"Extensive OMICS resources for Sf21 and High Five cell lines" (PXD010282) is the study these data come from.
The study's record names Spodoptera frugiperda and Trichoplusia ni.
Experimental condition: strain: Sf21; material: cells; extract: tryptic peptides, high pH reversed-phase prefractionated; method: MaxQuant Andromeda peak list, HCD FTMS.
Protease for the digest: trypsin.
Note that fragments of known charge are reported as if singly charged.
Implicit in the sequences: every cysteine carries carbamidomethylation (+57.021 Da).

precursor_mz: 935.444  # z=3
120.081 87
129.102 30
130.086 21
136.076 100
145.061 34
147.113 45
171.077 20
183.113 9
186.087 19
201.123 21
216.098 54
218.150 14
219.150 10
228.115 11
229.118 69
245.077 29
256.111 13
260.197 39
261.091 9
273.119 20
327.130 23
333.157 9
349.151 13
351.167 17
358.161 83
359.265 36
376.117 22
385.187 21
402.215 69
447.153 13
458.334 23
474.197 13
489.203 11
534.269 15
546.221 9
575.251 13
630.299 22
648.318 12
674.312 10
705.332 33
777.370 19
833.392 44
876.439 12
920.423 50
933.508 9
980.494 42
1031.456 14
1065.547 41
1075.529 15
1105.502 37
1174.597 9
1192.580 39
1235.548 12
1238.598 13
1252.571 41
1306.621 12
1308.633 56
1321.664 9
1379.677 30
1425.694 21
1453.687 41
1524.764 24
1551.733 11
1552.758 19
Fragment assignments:
| m/z | ion |
|---|---|
| 120.081 | imm. F |
| 129.102 | y1-H2O+ |
| 130.086 | y1-NH3+ |
| 136.076 | imm. Y |
| 145.061 | b2+ |
| 147.113 | y1+ |
| 186.087 | internal GQ |
| 201.123 | y2-NH3+ |
| 216.098 | b3+ |
| 218.150 | y2+ |
| 273.119 | internal GQS |
| 327.130 | internal PDN |
| 333.157 | internal FGQ |
| 349.151 | internal YGQ |
| 402.215 | y3-H2O+ |
| 474.197 | internal PDNF |
| 534.269 | y4+ |
| 705.332 | y6+ |
| 833.392 | y8+ |
| 920.423 | y9+ |
| 980.494 | b9+ |
| 1031.456 | y10-NH3+ |
| 1105.502 | y11+ |
| 1192.580 | b11+ |
| 1235.548 | y12-NH3+ |
| 1252.571 | y12+ |
| 1306.621 | b12+ |
| 1425.694 | a13+ |
| 1453.687 | b13+ |
| 1524.764 | a14+ |
| 1552.758 | b14+ |
Proposed sequence: SGAYGQLFRPDNFVFGQSGAGNNW[+15.9949]AK
Probability correct: 75%